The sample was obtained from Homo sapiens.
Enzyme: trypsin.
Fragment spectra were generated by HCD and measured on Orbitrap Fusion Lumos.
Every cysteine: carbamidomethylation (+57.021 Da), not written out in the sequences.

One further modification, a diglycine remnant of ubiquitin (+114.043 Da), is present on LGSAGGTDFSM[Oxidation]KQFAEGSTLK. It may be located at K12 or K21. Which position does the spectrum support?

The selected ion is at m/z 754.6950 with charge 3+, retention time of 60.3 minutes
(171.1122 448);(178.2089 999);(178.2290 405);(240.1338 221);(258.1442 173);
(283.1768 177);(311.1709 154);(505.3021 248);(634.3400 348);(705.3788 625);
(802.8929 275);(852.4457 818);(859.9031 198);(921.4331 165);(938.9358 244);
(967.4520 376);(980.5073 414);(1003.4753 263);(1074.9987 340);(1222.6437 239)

When tested against y7 at 705.3788, y8 at 852.4457 and y9 at 980.5073, the placement at K12 holds and the placement at K21 does not. The site is K12, that is, LGSAGGTDFSM[Oxidation]K[GG]QFAEGSTLK.

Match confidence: confident, 99%
Fragment assignments:
505.3021: y5
634.3400: y6
705.3788: y7
852.4457: y8
980.5073: y9
1222.6437: y10
859.9031: y14 2+
938.9358: y16 2+
967.4520: y17 2+
1074.9987: y20 2+
171.1122: b2
258.1442: b3
240.1338: b3-H2O
311.1709: b4-H2O